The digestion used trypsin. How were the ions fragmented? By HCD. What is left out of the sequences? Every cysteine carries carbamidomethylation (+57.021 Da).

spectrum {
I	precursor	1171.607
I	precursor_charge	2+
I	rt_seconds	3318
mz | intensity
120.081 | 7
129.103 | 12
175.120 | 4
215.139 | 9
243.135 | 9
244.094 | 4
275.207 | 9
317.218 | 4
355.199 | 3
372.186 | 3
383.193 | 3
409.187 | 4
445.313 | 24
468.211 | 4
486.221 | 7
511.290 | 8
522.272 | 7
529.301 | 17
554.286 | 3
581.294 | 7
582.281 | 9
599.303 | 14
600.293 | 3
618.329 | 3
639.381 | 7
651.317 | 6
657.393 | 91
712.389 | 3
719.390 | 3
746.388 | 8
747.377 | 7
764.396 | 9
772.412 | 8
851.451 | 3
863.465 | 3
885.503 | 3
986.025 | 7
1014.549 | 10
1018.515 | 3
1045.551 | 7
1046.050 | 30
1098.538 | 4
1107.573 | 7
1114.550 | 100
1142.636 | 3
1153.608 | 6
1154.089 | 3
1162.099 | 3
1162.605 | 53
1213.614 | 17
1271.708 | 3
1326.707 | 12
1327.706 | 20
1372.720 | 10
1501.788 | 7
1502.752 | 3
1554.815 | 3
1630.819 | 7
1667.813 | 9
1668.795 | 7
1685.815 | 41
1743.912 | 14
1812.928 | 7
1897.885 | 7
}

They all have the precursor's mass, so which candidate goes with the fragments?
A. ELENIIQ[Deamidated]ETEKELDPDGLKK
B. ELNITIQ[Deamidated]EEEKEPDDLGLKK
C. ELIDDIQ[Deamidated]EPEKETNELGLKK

ELENIIQ[Deamidated]ETEKELDPDGLKK, labeled A. Count of matched b and y ions: 20 for A, 9 for B and 5 for C.

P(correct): 99%
Annotated peaks: 275.207: y2, 445.313: y4, 657.393: y6, 772.412: y7, 885.503: y8, 1014.549: y9, 1142.636: y10, 1271.708: y11, 1372.720: y12, 1501.788: y13, 1630.819: y14, 1743.912: y15, 986.025: y17++, 243.135: b2, 486.221: b4, 599.303: b5, 712.389: b6, 1685.815: b14, 1897.885: b16, 1098.538: b19++, 129.103: y1-H2O, 639.381: y6-H2O, 863.465: y15-H2O++, 468.211: b4-H2O, 581.294: b5-H2O, 582.281: b5-NH3, 1667.813: b14-H2O, 1668.795: b14-NH3, 215.139: a2, 1162.605: p-H2O++, 244.094: int. EN, 383.193: int. PDGL, 511.290: int. PDGLK